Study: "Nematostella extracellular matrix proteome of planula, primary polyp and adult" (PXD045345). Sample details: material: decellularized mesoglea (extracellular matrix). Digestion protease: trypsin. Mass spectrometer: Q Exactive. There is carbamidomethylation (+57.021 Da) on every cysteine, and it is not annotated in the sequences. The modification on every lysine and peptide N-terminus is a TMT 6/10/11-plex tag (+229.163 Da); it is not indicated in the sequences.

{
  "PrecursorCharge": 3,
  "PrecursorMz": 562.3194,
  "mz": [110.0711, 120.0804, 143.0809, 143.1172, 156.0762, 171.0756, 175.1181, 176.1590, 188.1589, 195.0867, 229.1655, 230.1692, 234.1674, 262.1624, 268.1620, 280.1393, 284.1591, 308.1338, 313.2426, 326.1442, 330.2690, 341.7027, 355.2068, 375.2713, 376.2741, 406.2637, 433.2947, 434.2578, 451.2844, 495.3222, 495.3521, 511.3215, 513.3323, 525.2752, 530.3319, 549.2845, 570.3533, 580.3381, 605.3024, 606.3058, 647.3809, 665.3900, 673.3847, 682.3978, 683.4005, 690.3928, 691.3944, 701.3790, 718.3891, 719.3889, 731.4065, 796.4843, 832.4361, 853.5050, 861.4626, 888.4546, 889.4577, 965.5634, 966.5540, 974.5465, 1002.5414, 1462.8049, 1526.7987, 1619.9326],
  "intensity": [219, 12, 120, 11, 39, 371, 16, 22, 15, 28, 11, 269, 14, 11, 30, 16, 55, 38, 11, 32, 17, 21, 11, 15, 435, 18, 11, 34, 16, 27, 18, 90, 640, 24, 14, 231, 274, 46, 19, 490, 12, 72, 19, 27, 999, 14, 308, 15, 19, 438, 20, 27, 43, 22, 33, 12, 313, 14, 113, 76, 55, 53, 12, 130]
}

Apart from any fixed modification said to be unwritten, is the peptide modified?
Reportable modification: yes; oxidation on P6 and oxidation on P9.

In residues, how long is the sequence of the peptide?
It contains 12 residues.

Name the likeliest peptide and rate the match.
GFDGIP(ox)GLP(ox)GHK
Probability: 90%

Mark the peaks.
110.0711 immonium H
120.0804 immonium F
143.0809 internal P(ox)G-CO
171.0756 internal P(ox)G
195.0867 internal GH
230.1692 whole tag
284.1591 internal GIP(ox)
308.1338 internal P(ox)GH
376.2741 y(1)
406.2637 a(2)
434.2578 b(2)
495.3222 y(2)-H2O
513.3323 y(2)
549.2845 b(3)
570.3533 y(3)
606.3058 b(4)
665.3900 y(4)-H2O
683.4005 y(4)
691.3944 a(5)
701.3790 b(5)-H2O
719.3889 b(5)
796.4843 y(5)
832.4361 b(6)
853.5050 y(6)
861.4626 a(7)
889.4577 b(7)
966.5540 y(7)
974.5465 a(8)
1002.5414 b(8)

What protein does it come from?
Laminin G domain-containing protein (NEMVEDRAFT_v1g205490, A7S1U8), residues 433 to 444.